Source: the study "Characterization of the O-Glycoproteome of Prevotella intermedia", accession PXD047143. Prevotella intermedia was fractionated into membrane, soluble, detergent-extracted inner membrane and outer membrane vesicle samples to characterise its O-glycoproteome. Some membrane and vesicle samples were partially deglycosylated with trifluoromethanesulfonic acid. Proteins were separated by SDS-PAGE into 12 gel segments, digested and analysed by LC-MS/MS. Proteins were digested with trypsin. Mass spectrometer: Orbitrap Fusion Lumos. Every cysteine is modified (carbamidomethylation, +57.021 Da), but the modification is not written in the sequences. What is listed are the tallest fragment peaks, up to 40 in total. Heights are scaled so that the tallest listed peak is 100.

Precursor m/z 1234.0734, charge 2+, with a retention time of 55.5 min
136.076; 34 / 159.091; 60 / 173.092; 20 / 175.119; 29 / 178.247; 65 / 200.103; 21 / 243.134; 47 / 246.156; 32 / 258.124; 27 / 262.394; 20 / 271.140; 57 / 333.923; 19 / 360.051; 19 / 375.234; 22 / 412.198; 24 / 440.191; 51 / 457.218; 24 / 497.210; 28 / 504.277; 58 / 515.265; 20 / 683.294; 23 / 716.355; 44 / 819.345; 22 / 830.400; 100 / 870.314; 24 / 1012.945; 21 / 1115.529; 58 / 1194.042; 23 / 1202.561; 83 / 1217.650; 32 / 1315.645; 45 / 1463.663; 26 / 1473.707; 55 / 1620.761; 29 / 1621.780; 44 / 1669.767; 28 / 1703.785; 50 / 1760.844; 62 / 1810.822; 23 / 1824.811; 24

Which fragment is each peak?
y1 +R (175.12); y3 +LS (375.23); y4 +E (504.28); y6 +PD (716.36); y7 +N (830.40); y10 +GLD (1115.53); y11 +S (1202.56); y12 +L (1315.65); y14 +GT (1473.71); b2 +QA (200.10); b3 +A (271.14); b4 +W (457.22); y17-CH4SO (1760.84); b4-NH3 (440.19); b6-NH3 (683.29); int(EL) (243.13); int(AW) (258.12); imm(W) (159.09)

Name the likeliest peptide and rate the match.
QAAWWGM[Oxidation]FGTLSGLDNPDELSR [99%]

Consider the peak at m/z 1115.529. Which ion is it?
Identity of m/z 1115.529: y10 - the last 10 residues (GLDNPDELSR), charge 1+.

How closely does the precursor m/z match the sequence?
theoretical_mz=1234.0710; error=+2.0 ppm.